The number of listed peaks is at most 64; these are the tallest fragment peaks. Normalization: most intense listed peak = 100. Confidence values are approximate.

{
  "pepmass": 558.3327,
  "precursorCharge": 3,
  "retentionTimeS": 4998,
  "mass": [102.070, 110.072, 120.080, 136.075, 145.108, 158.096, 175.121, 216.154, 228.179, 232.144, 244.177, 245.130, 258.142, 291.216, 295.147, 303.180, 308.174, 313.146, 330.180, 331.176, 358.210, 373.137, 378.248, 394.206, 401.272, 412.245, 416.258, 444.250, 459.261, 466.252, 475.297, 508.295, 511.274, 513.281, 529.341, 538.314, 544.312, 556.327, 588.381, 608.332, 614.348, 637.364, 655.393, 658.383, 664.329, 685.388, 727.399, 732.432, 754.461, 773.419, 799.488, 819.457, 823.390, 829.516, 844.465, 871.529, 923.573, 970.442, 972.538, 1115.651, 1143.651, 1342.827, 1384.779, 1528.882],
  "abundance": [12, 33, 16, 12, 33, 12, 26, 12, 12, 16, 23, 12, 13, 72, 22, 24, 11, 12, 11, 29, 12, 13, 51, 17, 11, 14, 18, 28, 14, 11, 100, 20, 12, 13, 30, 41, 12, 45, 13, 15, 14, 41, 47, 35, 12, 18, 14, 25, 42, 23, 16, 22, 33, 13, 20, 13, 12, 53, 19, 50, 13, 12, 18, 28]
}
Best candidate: [iTRAQ4plex]-VPAGSVVVSGSLPSK[iTRAQ4plex] isolated at M+1 (very likely); or [iTRAQ4plex]-GELLK[iTRAQ4plex]ADEAGILR (long shot)
The evidence is split between these peptides.
Modifications: an iTRAQ 4-plex tag on the N-terminus and an iTRAQ 4-plex tag on K15
Backbone bonds with an ion: 10 of 14
Neutral mass: 1671.976 Da (M+1 peak)
Fragment ions for the leading candidate: {"475.297": "y3", "291.216": "y1", "378.248": "y2", "655.393": "b6", "556.327": "b5", "754.461": "b7", "538.314": "b5-H2O", "658.383": "y5-NH3", "145.108": "whole tag", "732.432": "y6", "244.177": "b1", "819.457": "y7", "588.381": "y4", "358.210": "y6-NH3 2+"}

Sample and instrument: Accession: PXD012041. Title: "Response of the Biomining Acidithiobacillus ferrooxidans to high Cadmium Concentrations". Biological source: Acidithiobacillus ferrooxidans ATCC 53993. Proteins were digested with trypsin. Run on TripleTOF 5600.